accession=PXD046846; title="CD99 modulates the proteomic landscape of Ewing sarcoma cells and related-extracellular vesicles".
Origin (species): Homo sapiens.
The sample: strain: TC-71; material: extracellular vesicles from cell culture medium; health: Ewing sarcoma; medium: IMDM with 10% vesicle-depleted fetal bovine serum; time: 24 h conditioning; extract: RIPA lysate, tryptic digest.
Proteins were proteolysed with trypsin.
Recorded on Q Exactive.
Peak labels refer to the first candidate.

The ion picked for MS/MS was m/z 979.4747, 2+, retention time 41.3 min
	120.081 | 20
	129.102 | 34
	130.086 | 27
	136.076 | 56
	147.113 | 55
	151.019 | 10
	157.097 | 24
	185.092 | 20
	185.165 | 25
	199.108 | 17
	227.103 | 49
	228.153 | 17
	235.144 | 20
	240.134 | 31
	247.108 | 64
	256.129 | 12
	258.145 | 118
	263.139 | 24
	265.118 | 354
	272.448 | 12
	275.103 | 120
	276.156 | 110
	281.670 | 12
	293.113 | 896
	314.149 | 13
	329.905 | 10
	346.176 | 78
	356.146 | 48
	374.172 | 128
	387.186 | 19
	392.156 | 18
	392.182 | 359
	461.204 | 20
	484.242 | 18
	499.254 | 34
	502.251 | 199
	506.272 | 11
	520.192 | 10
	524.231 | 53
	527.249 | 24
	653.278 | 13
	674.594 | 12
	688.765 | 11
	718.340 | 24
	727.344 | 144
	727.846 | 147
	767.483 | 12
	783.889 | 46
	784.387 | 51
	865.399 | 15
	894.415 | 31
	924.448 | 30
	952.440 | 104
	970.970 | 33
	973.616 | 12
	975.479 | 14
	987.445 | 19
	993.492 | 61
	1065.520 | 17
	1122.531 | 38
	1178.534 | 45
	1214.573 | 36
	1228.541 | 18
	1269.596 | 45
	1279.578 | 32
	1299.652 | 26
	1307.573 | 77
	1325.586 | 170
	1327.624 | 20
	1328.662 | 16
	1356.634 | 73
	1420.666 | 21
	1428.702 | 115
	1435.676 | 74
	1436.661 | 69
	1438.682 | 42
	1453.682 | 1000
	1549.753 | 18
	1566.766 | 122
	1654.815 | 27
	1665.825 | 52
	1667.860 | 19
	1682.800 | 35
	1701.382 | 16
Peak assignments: 147.113 is y1 +K; 276.156 is y2 +E; 502.251 is y4 +PE; 653.278 is y5 +E(+21.98); 894.415 is y7 +QL; 993.492 is y8 +V; 1122.531 is y9 +E; 1269.596 is y10 +F; 1356.634 is y11 +S; 1453.682 is y12 +P; 727.344 is y12^2; 1566.766 is y13 +L; 783.889 is y13^2; 1665.825 is y14 +V; 293.113 is b2 +EY; 392.182 is b3 +V; 1682.800 is b14; 129.102 is y1-18; 130.086 is y1-17; 258.145 is y2-18; 387.186 is y3-18; 484.242 is y4-18; 975.479 is y8-18; 1435.676 is y12-18; 1436.661 is y12-17; 718.340 is y12-18^2; 1549.753 is y13-17; 275.103 is b2-18; 374.172 is b3-18; 1438.682 is b12-18; 265.118 is a2; 970.970 is parent-17^2; 157.097 is int. PS-28; 185.092 is int. PS; 199.108 is int. PE-28; 227.103 is int. PE; 235.144 is int. YV-28; 263.139 is int. YV; 356.146 is int. PEE; 461.204 is int. PSFE; 120.081 is imm(F); 136.076 is imm(Y); 727.846 is y12^2 13C; 784.387 is y13^2 13C
Best hit: EYVLPSFEVQLEPEEK, carrying a sodium ion in place of a proton (+21.982 Da) at an undetermined site, strong, 90%
Protein: Complement C3 (C3, Q2UVX4)
Residues: 225-240